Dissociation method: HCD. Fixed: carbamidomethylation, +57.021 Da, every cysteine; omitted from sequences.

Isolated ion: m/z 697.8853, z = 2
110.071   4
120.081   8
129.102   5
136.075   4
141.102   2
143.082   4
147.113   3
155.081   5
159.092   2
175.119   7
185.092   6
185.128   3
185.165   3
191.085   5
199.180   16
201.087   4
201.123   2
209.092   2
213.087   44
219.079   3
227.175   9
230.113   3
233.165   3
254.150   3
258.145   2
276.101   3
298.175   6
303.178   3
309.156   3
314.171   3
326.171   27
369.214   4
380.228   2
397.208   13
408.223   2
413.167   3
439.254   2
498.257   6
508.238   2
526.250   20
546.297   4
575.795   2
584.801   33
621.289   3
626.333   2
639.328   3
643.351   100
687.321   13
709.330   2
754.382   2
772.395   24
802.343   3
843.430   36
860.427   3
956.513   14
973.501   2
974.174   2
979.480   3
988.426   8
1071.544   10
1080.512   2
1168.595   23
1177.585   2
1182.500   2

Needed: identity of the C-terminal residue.
Arginine, written R.

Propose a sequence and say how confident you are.
- LLPDIAEPGSVAGR [99%]

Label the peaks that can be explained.
int PG	155.081
y1	175.119
int PD-CO	185.092
int IA	185.128
a2	199.180
int AE	201.087
int PD	213.087
b2	227.175
int SVA	258.145
y3	303.178
int IAE	314.171
int LPD	326.171
int PDIA	397.208
b4	439.254
int PDIAE	526.250
y6	546.297
y12-H2O++	575.795
y12++	584.801
y7	643.351
y8-H2O	754.382
y8	772.395
y9	843.430
y10	956.513
y11	1071.544
y12	1168.595

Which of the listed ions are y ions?
y1, y3, y6, y7, y8, y9, y10, y11 and y12.